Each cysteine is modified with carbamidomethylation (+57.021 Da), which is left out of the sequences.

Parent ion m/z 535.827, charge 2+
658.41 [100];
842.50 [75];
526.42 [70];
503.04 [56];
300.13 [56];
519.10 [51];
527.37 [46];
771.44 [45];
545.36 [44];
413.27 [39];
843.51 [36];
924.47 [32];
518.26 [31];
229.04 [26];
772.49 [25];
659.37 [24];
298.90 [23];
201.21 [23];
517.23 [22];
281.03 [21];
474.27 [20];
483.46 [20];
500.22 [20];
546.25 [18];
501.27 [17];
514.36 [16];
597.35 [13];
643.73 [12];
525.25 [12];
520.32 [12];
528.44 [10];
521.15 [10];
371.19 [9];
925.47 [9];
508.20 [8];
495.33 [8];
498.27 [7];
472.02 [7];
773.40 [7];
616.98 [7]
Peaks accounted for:
* 201.21 = a2
* 229.04 = b2
* 300.13 = b3
* 413.27 = b4
* 474.27 = y4
* 498.27 = a5
* 508.20 = b5-H2O
* 545.36 = y5
* 546.25 = y5 isotope
* 597.35 = b6
* 658.41 = y6
* 659.37 = y6 isotope
* 771.44 = y7
* 772.49 = y7 isotope
* 842.50 = y8
* 843.51 = y8 isotope
* 924.47 = b9
* 925.47 = b9 isotope
Likeliest peptide: DLALLADLVK
Confidence in the match: 0.99
Modifications: none
Explained intensity: 55%
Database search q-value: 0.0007
Observed mass: 1069.639 Da
Stretches of unproven order: D1-L2, D7-V9

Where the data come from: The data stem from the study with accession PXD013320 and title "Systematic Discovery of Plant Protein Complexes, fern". Sample source (organism): Ceratopteris richardii. Sample details: run type: fraction series; material: frond extract; extract: native extract, size exclusion chromatography. The peptides result from digestion with trypsin. Instrument of acquisition: Orbitrap Fusion. MS2 resolution: low (0.5 m/z tolerance).